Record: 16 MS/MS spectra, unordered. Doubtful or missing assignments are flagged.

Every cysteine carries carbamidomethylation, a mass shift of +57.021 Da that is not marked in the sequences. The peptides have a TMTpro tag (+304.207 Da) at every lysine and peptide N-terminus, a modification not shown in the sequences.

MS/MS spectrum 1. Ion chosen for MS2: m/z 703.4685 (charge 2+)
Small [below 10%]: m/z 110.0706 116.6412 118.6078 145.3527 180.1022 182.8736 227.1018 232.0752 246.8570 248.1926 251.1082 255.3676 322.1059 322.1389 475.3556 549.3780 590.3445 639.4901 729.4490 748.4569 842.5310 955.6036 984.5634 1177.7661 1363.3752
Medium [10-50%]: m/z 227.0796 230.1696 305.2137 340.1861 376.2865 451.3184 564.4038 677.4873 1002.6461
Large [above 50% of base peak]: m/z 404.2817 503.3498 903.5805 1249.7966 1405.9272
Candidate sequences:
- VVPELIK [95%]
Calculated mass: 1404.9201 Da | Share of listed intensity explained: 69% | Backbone bonds with an ion: 5 of 6 | Observed mass: 1404.922 Da
Labelled peaks: 227.1018: PE internal, 305.2137: whole tag, 340.1861: PEL internal, 376.2865: a1, 404.2817: b1, 451.3184: y1, 475.3556: a2, 503.3498: b2, 564.4038: y2, 677.4873: y3, 729.4490: b4, 842.5310: b5, 903.5805: y5, 955.6036: b6, 1002.6461: y6, 1405.9272: precursor

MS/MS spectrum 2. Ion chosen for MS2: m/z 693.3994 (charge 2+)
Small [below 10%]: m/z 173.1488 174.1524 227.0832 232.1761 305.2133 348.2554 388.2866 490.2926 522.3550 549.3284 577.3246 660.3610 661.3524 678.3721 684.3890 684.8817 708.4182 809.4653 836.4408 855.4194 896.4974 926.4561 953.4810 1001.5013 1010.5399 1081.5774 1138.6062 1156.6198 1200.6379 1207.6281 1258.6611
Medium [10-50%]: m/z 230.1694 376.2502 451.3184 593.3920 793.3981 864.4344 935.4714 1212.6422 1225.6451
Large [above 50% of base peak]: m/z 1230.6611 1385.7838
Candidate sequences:
- ANSTDAAK [99%]
Calculated mass: 1384.7807 Da | Share of listed intensity explained: 54% | Backbone bonds with an ion: 7 of 7 | Observed mass: 1384.784 Da
Labelled peaks: 305.2133: whole tag, 348.2554: a1, 376.2502: b1, 451.3184: y1, 490.2926: b2, 522.3550: y2, 549.3284: a3, 577.3246: b3, 593.3920: y3, 660.3610: b4-H2O, 678.3721: b4, 684.3890: precursor-H2O²⁺, 684.8817: precursor-NH3²⁺, 708.4182: y4, 793.3981: b5, 809.4653: y5, 836.4408: a6, 864.4344: b6, 896.4974: y6, 935.4714: b7, 1010.5399: y7, 1385.7838: precursor

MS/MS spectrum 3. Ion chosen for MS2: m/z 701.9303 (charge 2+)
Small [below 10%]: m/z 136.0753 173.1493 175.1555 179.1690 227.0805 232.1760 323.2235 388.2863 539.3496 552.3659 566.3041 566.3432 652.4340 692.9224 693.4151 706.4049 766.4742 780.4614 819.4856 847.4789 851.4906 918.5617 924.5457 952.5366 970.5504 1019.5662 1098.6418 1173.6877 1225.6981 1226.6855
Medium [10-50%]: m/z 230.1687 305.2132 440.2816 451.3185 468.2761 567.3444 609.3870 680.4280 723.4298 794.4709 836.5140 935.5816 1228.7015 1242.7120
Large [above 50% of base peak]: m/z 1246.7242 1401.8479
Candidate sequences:
- YVLNGTK [50%]
- YVINGTK [50%]
Observed mass: 1401.846 Da
Labelled peaks (best match): 136.0753: Imm-Y, 305.2132: whole tag, 440.2816: a1, 451.3185: y1, 468.2761: b1, 539.3496: a2, 552.3659: y2, 567.3444: b2, 609.3870: y3, 652.4340: a3, 680.4280: b3, 692.9224: precursor-H2O²⁺, 693.4151: precursor-NH3²⁺, 706.4049: y4-NH3, 723.4298: y4, 766.4742: a4, 794.4709: b4, 819.4856: y5-NH3, 836.5140: y5, 851.4906: b5, 918.5617: y6-NH3, 924.5457: a6, 935.5816: y6, 952.5366: b6

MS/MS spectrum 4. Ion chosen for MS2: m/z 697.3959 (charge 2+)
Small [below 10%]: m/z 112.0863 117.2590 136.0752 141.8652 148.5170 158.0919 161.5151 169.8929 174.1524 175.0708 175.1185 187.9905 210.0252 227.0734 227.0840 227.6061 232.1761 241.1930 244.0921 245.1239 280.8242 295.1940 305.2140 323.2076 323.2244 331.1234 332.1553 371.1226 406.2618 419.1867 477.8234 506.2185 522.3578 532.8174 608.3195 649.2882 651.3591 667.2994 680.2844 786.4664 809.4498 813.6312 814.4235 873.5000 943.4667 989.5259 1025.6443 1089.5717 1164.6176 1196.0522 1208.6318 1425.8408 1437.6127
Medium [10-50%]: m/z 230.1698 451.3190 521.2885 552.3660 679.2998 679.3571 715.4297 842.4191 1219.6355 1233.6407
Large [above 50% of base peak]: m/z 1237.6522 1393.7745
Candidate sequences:
- TDSAYTK [99%]
Calculated mass: 1392.7746 Da | Share of listed intensity explained: 43% | Backbone bonds with an ion: 6 of 6 | Observed mass: 1392.777 Da
Labelled peaks: 136.0752: Imm-Y, 305.2140: whole tag, 406.2618: b1, 451.3190: y1, 521.2885: b2, 552.3660: y2, 608.3195: b3, 651.3591: a4, 679.3571: b4, 715.4297: y3, 786.4664: y4, 814.4235: a5, 842.4191: b5, 873.5000: y5, 943.4667: b6, 1393.7745: precursor

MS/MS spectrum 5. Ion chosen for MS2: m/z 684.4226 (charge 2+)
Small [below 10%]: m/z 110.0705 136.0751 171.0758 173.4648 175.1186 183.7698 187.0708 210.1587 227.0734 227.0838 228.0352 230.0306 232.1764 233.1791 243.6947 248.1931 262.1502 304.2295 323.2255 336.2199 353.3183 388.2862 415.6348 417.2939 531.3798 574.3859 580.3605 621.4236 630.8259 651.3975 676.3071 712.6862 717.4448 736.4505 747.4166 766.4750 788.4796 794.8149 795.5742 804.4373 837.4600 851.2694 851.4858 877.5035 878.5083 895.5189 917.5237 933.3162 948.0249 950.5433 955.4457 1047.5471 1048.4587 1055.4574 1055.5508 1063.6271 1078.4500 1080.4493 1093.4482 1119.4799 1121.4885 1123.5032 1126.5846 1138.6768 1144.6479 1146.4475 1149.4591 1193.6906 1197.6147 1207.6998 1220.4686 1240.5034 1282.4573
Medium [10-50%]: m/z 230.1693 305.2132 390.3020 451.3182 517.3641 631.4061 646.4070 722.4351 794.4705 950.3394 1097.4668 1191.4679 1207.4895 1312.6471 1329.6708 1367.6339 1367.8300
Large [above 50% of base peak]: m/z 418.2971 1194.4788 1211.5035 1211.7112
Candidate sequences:
- ILDAAEK [98%]
Calculated mass: 1366.8317 Da | Share of listed intensity explained: 26% | Backbone bonds with an ion: 6 of 6 | Observed mass: 1366.831 Da
Labelled peaks: 305.2132: whole tag, 390.3020: a1, 418.2971: b1, 451.3182: y1, 531.3798: b2, 580.3605: y2, 646.4070: b3, 651.3975: y3, 717.4448: b4, 722.4351: y4, 788.4796: b5, 837.4600: y5, 917.5237: b6, 950.5433: y6, 1367.8300: precursor

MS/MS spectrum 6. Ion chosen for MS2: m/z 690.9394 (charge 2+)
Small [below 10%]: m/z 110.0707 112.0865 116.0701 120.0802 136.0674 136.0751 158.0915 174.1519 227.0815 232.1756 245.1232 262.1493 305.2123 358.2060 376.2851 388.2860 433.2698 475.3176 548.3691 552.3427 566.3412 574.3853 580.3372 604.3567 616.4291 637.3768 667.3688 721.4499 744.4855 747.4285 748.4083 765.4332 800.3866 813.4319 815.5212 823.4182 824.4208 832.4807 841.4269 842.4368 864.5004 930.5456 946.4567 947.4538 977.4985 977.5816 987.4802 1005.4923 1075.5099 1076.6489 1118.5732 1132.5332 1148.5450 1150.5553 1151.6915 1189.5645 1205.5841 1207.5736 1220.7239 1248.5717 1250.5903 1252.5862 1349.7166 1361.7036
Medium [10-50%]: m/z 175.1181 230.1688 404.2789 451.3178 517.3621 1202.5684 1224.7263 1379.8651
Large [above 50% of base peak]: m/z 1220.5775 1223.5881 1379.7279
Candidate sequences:
- VIVQADK [99%]
Calculated mass: 1379.8633 Da | Share of listed intensity explained: 18% | Backbone bonds with an ion: 6 of 6 | Observed mass: 1379.864 Da
Labelled peaks: 305.2123: whole tag, 376.2851: a1, 404.2789: b1, 451.3178: y1, 517.3621: b2, 566.3412: y2, 616.4291: b3, 637.3768: y3, 744.4855: b4, 747.4285: y4-H2O, 748.4083: y4-NH3, 765.4332: y4, 815.5212: b5, 864.5004: y5, 930.5456: b6, 977.5816: y6

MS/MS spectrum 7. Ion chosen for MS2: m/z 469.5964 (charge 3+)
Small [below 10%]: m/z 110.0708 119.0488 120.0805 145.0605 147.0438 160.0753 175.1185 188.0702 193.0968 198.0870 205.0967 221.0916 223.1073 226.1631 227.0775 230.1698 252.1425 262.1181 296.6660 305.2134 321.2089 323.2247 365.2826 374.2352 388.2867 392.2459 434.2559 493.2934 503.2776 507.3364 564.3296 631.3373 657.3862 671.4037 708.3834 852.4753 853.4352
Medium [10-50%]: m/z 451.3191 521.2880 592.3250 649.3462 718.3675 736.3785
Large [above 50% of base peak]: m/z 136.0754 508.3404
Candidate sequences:
- SEAGSYGK [99%]
Calculated mass: 1405.7698 Da | Share of listed intensity explained: 86% | Backbone bonds with an ion: 7 of 7 | Observed mass: 1405.767 Da
Labelled peaks: 136.0754: Imm-Y, 145.0605: GS internal, 193.0968: YG-CO internal, 221.0916: YG internal, 226.1631: y1²⁺, 305.2134: whole tag, 392.2459: b1, 451.3191: y1, 493.2934: a2, 503.2776: b2-H2O, 508.3404: y2, 521.2880: b2, 564.3296: a3, 592.3250: b3, 631.3373: b4-H2O, 649.3462: b4, 671.4037: y3, 708.3834: a5, 718.3675: b5-H2O, 736.3785: b5

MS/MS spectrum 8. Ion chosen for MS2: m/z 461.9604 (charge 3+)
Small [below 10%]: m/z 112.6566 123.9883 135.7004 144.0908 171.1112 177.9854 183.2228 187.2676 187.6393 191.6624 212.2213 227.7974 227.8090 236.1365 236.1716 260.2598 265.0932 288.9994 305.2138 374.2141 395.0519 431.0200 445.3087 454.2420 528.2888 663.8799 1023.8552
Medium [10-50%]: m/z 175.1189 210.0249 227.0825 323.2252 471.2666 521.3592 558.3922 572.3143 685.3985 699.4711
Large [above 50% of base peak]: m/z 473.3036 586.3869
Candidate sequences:
- PALILTPAQR [99%]
Calculated mass: 1382.8570 Da | Share of listed intensity explained: 65% | Backbone bonds with an ion: 7 of 9 | Observed mass: 1382.859 Da
Labelled peaks: 175.1189: y1, 236.1365: y4²⁺, 305.2138: whole tag, 374.2141: y3, 445.3087: a2, 454.2420: y4-NH3, 471.2666: y4, 473.3036: b2, 558.3922: a3, 572.3143: y5, 586.3869: b3, 685.3985: y6, 699.4711: b4

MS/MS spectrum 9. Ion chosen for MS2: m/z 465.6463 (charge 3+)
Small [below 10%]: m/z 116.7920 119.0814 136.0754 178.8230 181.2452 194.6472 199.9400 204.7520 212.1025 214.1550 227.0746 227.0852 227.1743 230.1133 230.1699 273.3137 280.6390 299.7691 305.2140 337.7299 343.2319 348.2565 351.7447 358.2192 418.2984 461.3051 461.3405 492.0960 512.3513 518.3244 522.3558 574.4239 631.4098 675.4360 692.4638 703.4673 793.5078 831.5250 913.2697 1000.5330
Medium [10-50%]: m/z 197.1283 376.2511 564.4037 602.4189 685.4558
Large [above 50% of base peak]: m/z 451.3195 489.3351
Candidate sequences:
- AILTQIK [99%]
Calculated mass: 1393.9154 Da | Share of listed intensity explained: 79% | Backbone bonds with an ion: 6 of 6 | Observed mass: 1393.917 Da
Labelled peaks: 212.1025: TQ-H2O internal, 227.1743: IL internal, 230.1133: TQ internal, 305.2140: whole tag, 348.2565: a1, 376.2511: b1, 451.3195: y1, 461.3405: a2, 489.3351: b2, 564.4037: y2, 574.4239: a3, 602.4189: b3, 675.4360: y3-NH3, 685.4558: b4-H2O, 692.4638: y3, 703.4673: b4, 793.5078: y4, 831.5250: b5

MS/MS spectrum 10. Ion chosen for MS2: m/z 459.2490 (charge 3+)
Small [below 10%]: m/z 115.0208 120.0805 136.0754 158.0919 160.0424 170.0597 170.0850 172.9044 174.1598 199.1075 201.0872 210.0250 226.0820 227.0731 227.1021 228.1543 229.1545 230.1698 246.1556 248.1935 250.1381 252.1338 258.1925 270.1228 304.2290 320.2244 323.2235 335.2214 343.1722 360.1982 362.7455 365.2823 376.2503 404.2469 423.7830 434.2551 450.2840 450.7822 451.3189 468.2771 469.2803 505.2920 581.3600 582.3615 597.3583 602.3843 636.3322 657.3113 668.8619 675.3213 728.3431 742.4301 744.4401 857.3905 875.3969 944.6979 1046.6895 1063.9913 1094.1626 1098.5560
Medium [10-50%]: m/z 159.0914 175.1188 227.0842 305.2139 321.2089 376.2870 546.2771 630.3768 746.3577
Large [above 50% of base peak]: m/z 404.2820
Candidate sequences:
- VPEAEWNAR [99%]
Calculated mass: 1374.7217 Da | Share of listed intensity explained: 59% | Backbone bonds with an ion: 8 of 8 | Observed mass: 1374.725 Da
Labelled peaks: 158.0919: y1-NH3, 159.0914: Imm-W, 175.1188: y1, 199.1075: PE-CO internal, 201.0872: EA internal, 227.1021: PE internal, 246.1556: y2, 305.2139: whole tag, 343.1722: y3-NH3, 360.1982: y3, 376.2870: a1, 404.2820: b1, 546.2771: y4, 602.3843: a3, 630.3768: b3, 657.3113: y5-H2O, 675.3213: y5, 728.3431: y6-H2O, 746.3577: y6, 857.3905: y7-H2O, 875.3969: y7

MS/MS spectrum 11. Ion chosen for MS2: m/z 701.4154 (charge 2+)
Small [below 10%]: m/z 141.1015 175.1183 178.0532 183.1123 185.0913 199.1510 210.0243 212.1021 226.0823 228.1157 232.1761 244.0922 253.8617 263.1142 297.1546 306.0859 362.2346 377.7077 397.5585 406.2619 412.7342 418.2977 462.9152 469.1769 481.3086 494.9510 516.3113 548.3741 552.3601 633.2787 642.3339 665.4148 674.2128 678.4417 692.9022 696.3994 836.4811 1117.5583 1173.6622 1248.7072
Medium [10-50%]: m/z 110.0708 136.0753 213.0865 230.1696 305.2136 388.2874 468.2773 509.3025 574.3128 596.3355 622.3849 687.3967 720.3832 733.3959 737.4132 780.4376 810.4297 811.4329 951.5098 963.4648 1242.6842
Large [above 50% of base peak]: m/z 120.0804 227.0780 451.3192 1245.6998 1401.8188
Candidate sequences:
- GFIDVDK [98%]
Calculated mass: 1400.8161 Da | Share of listed intensity explained: 41% | Backbone bonds with an ion: 6 of 6 | Observed mass: 1400.816 Da
Labelled peaks: 120.0804: Imm-F, 305.2136: whole tag, 362.2346: b1, 451.3192: y1, 481.3086: a2, 509.3025: b2, 622.3849: b3, 665.4148: y3, 692.9022: precursor-NH3²⁺, 737.4132: b4, 780.4376: y4, 836.4811: b5, 951.5098: b6, 1401.8188: precursor

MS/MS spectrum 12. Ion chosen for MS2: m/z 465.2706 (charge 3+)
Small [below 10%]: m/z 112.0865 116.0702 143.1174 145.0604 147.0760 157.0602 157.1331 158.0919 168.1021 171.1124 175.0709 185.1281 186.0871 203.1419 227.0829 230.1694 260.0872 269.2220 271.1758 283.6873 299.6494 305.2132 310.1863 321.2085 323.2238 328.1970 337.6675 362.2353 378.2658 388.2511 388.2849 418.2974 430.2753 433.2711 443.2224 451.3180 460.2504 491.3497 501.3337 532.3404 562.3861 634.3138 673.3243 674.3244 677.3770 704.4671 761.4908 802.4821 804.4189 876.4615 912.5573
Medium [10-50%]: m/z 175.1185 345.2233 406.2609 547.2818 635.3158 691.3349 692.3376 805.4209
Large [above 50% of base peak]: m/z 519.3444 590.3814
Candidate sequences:
- TIALGSSDGLR [99%]
Calculated mass: 1392.7897 Da | Share of listed intensity explained: 74% | Backbone bonds with an ion: 9 of 10 | Observed mass: 1392.790 Da
Labelled peaks: 112.0865: Imm-R-NH3, 143.1174: LG-CO internal, 145.0604: GS internal, 147.0760: SS-CO internal, 157.0602: SS-H2O internal, 157.1331: IA-CO internal, 158.0919: y1-NH3, 171.1124: LG internal, 175.0709: SS internal, 175.1185: y1, 185.1281: IA internal, 260.0872: SDG internal, 271.1758: y2-NH3, 305.2132: whole tag, 328.1970: y3-NH3, 345.2233: y3, 378.2658: a1, 406.2609: b1, 443.2224: y4-NH3, 460.2504: y4, 491.3497: a2, 501.3337: b2-H2O, 519.3444: b2, 547.2818: y5, 562.3861: a3, 590.3814: b3, 634.3138: y6, 673.3243: y7-H2O, 691.3349: y7, 804.4189: y8

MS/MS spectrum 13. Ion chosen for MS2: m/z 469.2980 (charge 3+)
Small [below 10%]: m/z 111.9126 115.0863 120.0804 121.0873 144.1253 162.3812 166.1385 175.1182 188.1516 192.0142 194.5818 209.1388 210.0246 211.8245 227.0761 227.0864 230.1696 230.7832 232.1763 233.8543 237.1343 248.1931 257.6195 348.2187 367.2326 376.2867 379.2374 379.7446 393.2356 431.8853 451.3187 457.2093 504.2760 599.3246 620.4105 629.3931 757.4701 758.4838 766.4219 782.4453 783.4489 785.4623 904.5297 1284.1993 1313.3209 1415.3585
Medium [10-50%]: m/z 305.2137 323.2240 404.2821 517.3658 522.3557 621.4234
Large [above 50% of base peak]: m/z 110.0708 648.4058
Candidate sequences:
- VIMHVAK [99%]
Calculated mass: 1404.8772 Da | Share of listed intensity explained: 76% | Backbone bonds with an ion: 6 of 6 | Observed mass: 1404.872 Da
Labelled peaks: 110.0708: Imm-H, 209.1388: HV-CO internal, 237.1343: HV internal, 305.2137: whole tag, 376.2867: a1, 379.7446: y4²⁺, 393.2356: b4²⁺, 404.2821: b1, 451.3187: y1, 517.3658: b2, 522.3557: y2, 620.4105: a3, 621.4234: y3, 648.4058: b3, 757.4701: a4, 758.4838: y4, 785.4623: b4

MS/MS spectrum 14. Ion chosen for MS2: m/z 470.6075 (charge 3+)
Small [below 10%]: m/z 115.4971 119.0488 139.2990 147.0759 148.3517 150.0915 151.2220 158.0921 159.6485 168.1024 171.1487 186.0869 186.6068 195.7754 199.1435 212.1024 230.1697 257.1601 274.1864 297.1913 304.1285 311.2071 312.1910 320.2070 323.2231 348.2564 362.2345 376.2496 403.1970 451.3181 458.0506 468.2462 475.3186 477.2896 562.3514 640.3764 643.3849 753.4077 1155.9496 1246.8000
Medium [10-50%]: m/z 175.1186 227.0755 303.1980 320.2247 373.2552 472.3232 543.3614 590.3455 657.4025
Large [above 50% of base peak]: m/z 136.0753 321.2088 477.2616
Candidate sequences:
- GDIYNAVVVR [99%]
Calculated mass: 1408.7999 Da | Share of listed intensity explained: 59% | Backbone bonds with an ion: 9 of 9 | Observed mass: 1408.801 Da
Labelled peaks: 136.0753: Imm-Y, 158.0921: y1-NH3, 171.1487: VV-CO internal, 175.1186: y1, 186.0869: NA internal, 199.1435: VV internal, 257.1601: y2-NH3, 274.1864: y2, 362.2345: b1, 373.2552: y3, 472.3232: y4, 477.2616: b2, 543.3614: y5, 562.3514: a3, 590.3455: b3, 640.3764: y6-NH3, 657.4025: y6, 753.4077: b4

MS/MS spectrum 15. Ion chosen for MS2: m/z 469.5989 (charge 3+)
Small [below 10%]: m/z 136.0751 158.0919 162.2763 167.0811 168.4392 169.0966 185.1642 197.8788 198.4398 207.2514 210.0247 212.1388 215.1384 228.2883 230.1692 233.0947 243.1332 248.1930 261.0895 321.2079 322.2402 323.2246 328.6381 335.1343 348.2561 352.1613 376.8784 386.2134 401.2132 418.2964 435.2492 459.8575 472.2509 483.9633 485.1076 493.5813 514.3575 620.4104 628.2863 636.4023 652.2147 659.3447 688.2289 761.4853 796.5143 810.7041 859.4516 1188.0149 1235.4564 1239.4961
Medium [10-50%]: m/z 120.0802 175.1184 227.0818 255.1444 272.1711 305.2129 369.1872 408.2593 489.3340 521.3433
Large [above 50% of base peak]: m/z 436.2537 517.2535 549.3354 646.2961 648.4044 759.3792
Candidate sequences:
- MIVIEMNPR [99%]
Calculated mass: 1405.7746 Da | Share of listed intensity explained: 78% | Backbone bonds with an ion: 8 of 8 | Observed mass: 1405.775 Da
Labelled peaks: 158.0919: y1-NH3, 175.1184: y1, 215.1384: IE-CO internal, 233.0947: EM-CO internal, 243.1332: IE internal, 255.1444: y2-NH3, 261.0895: EM internal, 272.1711: y2, 305.2129: whole tag, 369.1872: y3-NH3, 386.2134: y3, 408.2593: a1, 436.2537: b1, 517.2535: y4, 521.3433: a2, 549.3354: b2, 620.4104: a3, 628.2863: y5-H2O, 646.2961: y5, 648.4044: b3, 759.3792: y6, 761.4853: b4

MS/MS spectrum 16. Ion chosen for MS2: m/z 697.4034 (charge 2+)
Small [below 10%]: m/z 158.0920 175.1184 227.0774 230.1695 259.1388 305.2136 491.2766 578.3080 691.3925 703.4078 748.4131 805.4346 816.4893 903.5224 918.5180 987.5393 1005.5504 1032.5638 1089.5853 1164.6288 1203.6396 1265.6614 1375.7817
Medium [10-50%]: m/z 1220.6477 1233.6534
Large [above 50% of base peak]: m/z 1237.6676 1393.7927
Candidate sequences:
- GESLGGLSLTR [99%]
Calculated mass: 1392.7897 Da | Share of listed intensity explained: 40% | Backbone bonds with an ion: 9 of 10 | Observed mass: 1392.792 Da
Labelled peaks: 158.0920: y1-NH3, 175.1184: y1, 259.1388: y2-NH3, 305.2136: whole tag, 491.2766: b2, 578.3080: b3, 691.3925: b4, 703.4078: y7, 748.4131: b5, 805.4346: b6, 816.4893: y8, 903.5224: y9, 918.5180: b7, 987.5393: b8-H2O, 1005.5504: b8, 1032.5638: y10, 1393.7927: precursor

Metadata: Digest: trypsin. Run on Orbitrap Exploris 480. Charge deconvolution was applied to those fragments whose charge was readable.